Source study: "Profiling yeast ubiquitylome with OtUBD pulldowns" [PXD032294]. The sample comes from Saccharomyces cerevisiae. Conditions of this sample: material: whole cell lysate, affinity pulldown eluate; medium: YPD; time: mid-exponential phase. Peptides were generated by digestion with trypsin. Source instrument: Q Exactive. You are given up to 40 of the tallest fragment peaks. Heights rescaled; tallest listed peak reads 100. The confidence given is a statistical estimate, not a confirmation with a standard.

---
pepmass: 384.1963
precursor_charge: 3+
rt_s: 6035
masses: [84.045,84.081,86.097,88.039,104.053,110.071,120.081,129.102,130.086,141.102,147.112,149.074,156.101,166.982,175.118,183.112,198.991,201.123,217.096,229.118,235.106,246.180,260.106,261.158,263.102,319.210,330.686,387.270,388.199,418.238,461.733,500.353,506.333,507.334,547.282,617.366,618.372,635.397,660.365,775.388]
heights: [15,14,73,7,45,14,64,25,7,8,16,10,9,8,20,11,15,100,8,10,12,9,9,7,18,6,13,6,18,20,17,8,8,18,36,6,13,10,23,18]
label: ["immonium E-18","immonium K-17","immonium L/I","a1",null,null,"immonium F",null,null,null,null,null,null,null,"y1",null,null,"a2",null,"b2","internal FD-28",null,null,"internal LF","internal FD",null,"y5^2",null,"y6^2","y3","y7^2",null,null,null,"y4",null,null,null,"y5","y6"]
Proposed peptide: DLFDLEKDR
Confidence: almost certain
PTMs: none
Chemical formula: C50H79N13O18
Theoretical neutral mass: 1149.5666 Da
Matched intensity: 64%
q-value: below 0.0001
Species: Saccharomyces cerevisiae
Order taken from the database: D1-L2, K7-D8